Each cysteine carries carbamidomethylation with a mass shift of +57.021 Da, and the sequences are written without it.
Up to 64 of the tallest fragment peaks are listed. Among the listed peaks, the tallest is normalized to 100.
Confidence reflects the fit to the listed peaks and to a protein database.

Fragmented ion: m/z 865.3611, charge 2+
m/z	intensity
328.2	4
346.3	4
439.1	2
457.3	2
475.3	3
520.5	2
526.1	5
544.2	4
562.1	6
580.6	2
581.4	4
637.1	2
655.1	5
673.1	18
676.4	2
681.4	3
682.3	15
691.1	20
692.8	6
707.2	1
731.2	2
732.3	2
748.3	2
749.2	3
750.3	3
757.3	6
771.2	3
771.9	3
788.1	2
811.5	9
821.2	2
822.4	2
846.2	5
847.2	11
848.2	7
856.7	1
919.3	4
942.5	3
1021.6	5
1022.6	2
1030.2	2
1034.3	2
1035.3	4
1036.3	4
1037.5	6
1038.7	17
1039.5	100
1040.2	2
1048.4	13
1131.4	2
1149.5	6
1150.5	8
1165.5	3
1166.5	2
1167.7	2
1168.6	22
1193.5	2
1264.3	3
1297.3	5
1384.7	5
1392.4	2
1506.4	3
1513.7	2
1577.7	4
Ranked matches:
1. SEESEEPMETDQNAK(+6), probability 99%
Precursor error: -0.9 ppm
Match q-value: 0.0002
Protein: Heat shock 70 kDa protein 4 (Hspa4, Q61316)
Protein positions: 503-517
Observed mass: 1728.708 Da
Order not shown by the fragments: S1-E3, S4-E5, D11-A14
Peak assignments: 1039.5 = y9, 1168.6 = y10, 691.1 = b6, 673.1 = b6-H2O, 682.3 = y6, 1048.4 = b9, 811.5 = y7, 1150.5 = y10-H2O, 562.1 = b5, 1149.5 = b10, 692.8 = y12^2, 1384.7 = y12, 1021.6 = y9-H2O, 544.2 = b5-H2O, 346.3 = b3, 1577.7 = b14, 919.3 = b8, 328.2 = b3-H2O, 581.4 = y5, 942.5 = y8, 1131.4 = b10-H2O

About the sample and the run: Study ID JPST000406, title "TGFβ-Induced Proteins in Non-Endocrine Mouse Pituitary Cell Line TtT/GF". Species: Mus musculus. The sample: strain: TtT/GF; material: cultured cells; silac mix: vehicle (light) and TGFβ (heavy); fraction: fraction 1. Proteins were subjected to digestion with trypsin. The peptides were measured on LTQ Orbitrap. The fragment scans are low resolution (about ±0.5 m/z).